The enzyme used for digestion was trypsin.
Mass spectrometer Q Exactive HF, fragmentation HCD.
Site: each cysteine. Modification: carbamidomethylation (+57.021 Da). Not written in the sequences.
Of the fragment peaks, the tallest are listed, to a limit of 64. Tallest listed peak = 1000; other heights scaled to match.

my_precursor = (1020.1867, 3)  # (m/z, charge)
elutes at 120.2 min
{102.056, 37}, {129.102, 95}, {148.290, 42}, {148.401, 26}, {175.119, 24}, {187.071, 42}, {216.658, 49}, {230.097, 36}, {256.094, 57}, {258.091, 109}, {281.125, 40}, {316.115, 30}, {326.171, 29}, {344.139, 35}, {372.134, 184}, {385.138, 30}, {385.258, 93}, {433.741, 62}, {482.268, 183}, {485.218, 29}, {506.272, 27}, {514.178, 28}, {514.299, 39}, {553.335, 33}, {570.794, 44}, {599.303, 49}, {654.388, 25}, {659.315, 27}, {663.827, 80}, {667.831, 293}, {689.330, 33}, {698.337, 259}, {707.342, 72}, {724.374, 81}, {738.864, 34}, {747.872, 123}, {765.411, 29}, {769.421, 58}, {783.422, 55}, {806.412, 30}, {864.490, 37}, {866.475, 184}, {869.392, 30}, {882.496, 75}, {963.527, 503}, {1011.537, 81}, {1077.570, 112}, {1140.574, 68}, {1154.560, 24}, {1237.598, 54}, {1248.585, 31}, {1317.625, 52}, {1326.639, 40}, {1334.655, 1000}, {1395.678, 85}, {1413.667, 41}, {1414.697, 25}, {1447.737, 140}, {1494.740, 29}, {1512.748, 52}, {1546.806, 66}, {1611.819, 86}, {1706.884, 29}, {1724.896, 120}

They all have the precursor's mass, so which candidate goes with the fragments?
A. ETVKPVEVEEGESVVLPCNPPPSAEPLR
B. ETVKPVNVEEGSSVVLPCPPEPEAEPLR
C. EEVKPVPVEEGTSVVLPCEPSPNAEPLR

A
Series b and y, matched ions: 31 for A, 5 for B and 5 for C.

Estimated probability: 99%
Ion assignments:
  1334.66 y12
  963.53 y9
  667.83 y12 2+
  698.34 b13-H2O 2+
  866.48 y8
  372.13 internal-PCN
  482.27 y9 2+
  1447.74 y13
  747.87 b14-H2O 2+
  1724.90 b16
  1077.57 y10
  258.09 internal-PC
  385.26 y3
  1611.82 b15
  1395.68 b13-H2O
  724.37 y13 2+
  1011.54 b9
  663.83 b12 2+
  882.50 b8
  707.34 b13 2+
  1140.57 b10
  1546.81 y14
  433.74 y8 2+
  769.42 y7
  783.42 b7
  1237.60 y11
  1512.75 b14
  1317.63 y12-NH3
  599.30 b11 2+
  570.79 b10 2+
  187.07 internal-EG
  1413.67 b13
  1326.64 b12
  514.30 y4
  864.49 b8-H2O
  102.06 a1
  230.10 internal-PC-CO
  316.12 internal-EEG
  806.41 b15 2+
  326.17 internal-PVE
  765.41 b7-H2O
  1494.74 b14-H2O
  485.22 internal-LPCN
  1706.88 b16-H2O
  506.27 b9 2+
  659.32 y12-NH3 2+
  654.39 b6
  175.12 y1